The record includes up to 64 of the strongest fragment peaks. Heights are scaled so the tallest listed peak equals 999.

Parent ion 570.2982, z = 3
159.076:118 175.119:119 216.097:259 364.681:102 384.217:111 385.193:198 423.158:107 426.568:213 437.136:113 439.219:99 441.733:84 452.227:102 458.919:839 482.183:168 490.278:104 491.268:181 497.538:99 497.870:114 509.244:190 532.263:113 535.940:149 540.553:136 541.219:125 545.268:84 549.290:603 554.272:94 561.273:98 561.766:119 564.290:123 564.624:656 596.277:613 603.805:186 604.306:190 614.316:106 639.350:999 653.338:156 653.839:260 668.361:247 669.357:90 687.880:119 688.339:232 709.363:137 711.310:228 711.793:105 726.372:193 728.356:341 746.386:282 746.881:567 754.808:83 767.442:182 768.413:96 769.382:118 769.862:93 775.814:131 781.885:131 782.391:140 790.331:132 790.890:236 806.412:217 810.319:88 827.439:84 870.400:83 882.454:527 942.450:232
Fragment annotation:
439.22,y3+ +YEK
668.36,y5+ +TK
767.44,y6+ +V
384.22,y6++
882.45,y7+ +D
441.73,y7++
491.27,y8++ +V
726.37,y12++
790.89,y13++ +E
614.32,b5+
728.36,b6+ +N
364.68,b6++
827.44,b7+ +V
942.45,b8+ +D
781.89,b13++
782.39,y13-NH3++
564.29,precursor-H2O+++
564.62,precursor-NH3+++
Call: KELQDNVDVTKYEK (near certain)
Chemical formula: C74H121N19O27
Explained intensity: 28%
Backbone bonds with an ion: 9 of 13
From protein: Solute carrier organic anion transporter family member 1A1 (Slco1a1, Q9QXZ6)
Organism: Mus musculus
Measured neutral mass: 1707.873 Da
Residues the ladder does not order: L3-D5, T10-K11, Y12-E13

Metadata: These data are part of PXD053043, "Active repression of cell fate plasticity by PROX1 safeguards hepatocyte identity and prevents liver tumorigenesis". The sample was obtained from Mus musculus. The study asks whether lineage-specific repressors such as PROX1 actively suppress alternative cell fates to safeguard hepatocyte identity and prevent liver cancer. For the proteomics part, PROX1 was immunoprecipitated from nuclear lysates of mouse liver and hippocampus, with control IgG pull-downs, to identify PROX1 interaction partners. Conditions of this sample: strain: C57BL/6N; extract: nuclear lysate immunoprecipitation. Enzyme used for proteolysis: trypsin. The instrument was Orbitrap Exploris 480, and the fragmentation method was HCD.